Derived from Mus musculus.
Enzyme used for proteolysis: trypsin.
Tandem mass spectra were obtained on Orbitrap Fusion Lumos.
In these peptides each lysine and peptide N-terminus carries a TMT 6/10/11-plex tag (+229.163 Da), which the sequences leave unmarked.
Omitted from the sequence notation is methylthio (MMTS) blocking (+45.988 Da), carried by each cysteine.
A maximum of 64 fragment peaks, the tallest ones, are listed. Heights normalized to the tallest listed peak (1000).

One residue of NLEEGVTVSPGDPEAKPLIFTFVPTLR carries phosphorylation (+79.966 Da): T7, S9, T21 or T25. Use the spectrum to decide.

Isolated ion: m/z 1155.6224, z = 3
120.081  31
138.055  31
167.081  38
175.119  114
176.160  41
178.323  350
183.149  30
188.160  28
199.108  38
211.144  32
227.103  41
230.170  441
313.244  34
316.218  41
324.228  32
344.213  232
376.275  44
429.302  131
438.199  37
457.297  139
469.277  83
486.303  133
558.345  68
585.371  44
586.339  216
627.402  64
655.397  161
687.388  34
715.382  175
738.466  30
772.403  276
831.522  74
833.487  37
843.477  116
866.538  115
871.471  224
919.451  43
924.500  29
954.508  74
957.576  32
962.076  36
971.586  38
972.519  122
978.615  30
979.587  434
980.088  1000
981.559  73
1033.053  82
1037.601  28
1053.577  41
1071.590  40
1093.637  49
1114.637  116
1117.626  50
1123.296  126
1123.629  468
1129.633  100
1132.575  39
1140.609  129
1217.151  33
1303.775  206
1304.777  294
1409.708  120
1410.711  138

Localization to S9 is in line with b_7+ at 972.519 and b_8+ at 1071.590; localization to T7 is not. With the modification on S9 there is a fit to y_13++ at 866.538, y_15++ at 979.587 and y_11+ at 1303.775; with it on T21 there is not. When tested against y_4+ at 486.303, y_15++ at 979.587 and y_11+ at 1303.775, the placement at S9 holds and the placement at T25 does not. Site: S9. Peptide: NLEEGVTVS(+79.97)PGDPEAKPLIFTFVPTLR.

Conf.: 99%
Marked peaks: 120.081 (imm F) | 175.119 (y_1+) | 183.149 (internal PL-CO) | 199.108 (internal PT) | 211.144 (internal PL) | 227.103 (internal PE) | 230.170 (intact tag) | 316.218 (a_1+) | 324.228 (internal PLI) | 344.213 (b_1+) | 429.302 (a_2+) | 457.297 (b_2+) | 469.277 (y_4-NH3+) | 486.303 (y_4+) | 558.345 (a_3+) | 585.371 (y_5+) | 586.339 (b_3+) | 655.397 (internal PEAK) | 687.388 (a_4+) | 715.382 (b_4+) | 772.403 (b_5+) | 833.487 (y_7+) | 843.477 (a_6+) | 866.538 (y_13++) | 871.471 (b_6+) | 954.508 (b_7-H2O+) | 972.519 (b_7+) | 979.587 (y_15++) | 980.088 (y_15++ 13C) | 1053.577 (b_8-H2O+) | 1071.590 (b_8+) | 1093.637 (y_9+) | 1140.609 (b_9-H3PO4+) | 1303.775 (y_11+) | 1304.777 (y_11+ 13C) | 1409.708 (b_12-H3PO4+) | 1410.711 (b_12-H3PO4+ 13C)